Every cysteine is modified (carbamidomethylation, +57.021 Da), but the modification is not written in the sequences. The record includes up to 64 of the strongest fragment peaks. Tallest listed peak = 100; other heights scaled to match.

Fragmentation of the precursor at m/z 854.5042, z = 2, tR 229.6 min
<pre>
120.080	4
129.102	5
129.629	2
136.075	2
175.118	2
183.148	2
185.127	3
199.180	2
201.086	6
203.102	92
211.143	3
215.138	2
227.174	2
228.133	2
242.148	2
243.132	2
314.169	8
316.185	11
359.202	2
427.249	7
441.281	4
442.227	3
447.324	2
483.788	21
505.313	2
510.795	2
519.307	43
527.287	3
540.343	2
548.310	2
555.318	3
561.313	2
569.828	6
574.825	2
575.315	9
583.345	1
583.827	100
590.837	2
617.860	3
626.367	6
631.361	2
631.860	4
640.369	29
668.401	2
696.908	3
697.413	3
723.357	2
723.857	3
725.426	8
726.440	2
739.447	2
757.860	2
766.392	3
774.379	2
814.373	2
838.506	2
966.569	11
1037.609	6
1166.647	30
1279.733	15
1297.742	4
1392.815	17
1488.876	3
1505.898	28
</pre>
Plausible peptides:
#1 KGAALNAVQLAELLLPS	99%
Modifications: none
Formula: C77H134N20O23
Precursor error: +0.5 ppm
Intensity explained: 87%
Bonds covered: 10 of 16
Precursor neutral mass: 1706.994 Da
Explained peaks: 203.10: y(2), 316.19: y(3), 441.28: b(5), 555.32: b(6), 725.43: b(8), 427.25: b(9) 2+, 966.57: b(10), 483.79: b(10) 2+, 1037.61: b(11), 519.31: b(11) 2+, 1166.65: b(12), 583.83: b(12) 2+, 1279.73: b(13), 640.37: b(13) 2+, 1392.82: b(14), 696.91: b(14) 2+, 1505.90: b(15), 510.80: b(11)-NH3 2+, 574.83: b(12)-H2O 2+, 575.32: b(12)-NH3 2+, 631.36: b(13)-H2O 2+, 631.86: b(13)-NH3 2+, 1488.88: b(15)-NH3, 183.15: int(LP-CO), 185.13: int(AL), 199.18: int(LL-CO), 201.09: int(AE), 211.14: int(LP), 215.14: int(EL-CO), 227.17: int(LL), 228.13: int(LN), 242.15: int(QL), 243.13: int(EL), 314.17: int(LAE), 442.23: int(QLAE), 697.41: b(14) 2+ 13C

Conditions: The sample: organism: Synechococcus; treatment: cyanophage infection. Protease for the digest: trypsin. Run on Q Exactive, fragmented with HCD.